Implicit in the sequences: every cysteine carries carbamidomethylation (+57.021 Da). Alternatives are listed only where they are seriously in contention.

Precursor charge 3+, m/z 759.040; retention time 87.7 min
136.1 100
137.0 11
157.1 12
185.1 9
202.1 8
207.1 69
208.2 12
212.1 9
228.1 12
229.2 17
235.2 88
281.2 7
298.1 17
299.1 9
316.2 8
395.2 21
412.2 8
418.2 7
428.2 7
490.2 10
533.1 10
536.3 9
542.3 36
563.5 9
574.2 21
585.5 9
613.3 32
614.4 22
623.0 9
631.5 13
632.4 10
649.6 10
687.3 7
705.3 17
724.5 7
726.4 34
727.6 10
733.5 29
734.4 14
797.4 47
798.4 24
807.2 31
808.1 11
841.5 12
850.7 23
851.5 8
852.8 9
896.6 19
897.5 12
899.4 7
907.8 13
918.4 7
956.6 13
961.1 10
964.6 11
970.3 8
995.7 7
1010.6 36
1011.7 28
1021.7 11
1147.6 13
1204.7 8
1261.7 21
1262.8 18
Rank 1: YAINNSFGFGGHNVALAFGRY (prob. 0.99)
Modifications: none
Organism: Mycolicibacterium smegmatis
Neutral mass: 2274.098 Da
Residues the ladder does not order: Y1-A2, G8-F9, G19-Y21
Fragment ions: [(136.1, "Imm-Y"), (235.2, "b(2)"), (207.1, "a(2)"), (797.4, "y(7)"), (542.3, "y(4)"), (1010.6, "y(9)"), (726.4, "y(6)"), (613.3, "y(5)"), (807.2, "y(15)^2+"), (733.5, "y(14)^2+"), (1011.7, "y(9) isotope"), (798.4, "y(7) isotope"), (850.7, "y(16)^2+"), (574.2, "y(10)^2+"), (395.2, "y(3)"), (1261.7, "y(12)"), (896.6, "y(8)"), (1262.8, "y(12) isotope"), (631.5, "y(12)^2+"), (1147.6, "y(10)"), (907.8, "y(17)^2+"), (841.5, "y(16)-H2O^2+"), (897.5, "y(8) isotope"), (964.6, "y(18)^2+"), (727.6, "y(6) isotope"), (536.3, "b(10)^2+"), (1204.7, "y(11)"), (724.5, "y(14)-H2O^2+")]

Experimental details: In terms of species, the sample is from Mycolicibacterium smegmatis. Sample conditions: material: whole cells; medium: Middlebrook 7H9; time: mid-exponential phase (OD600 0.8); genotype: wild type. Enzyme used for proteolysis: trypsin. Source instrument: Orbitrap Fusion. Fragment masses are of low resolution, good to about 0.5 m/z.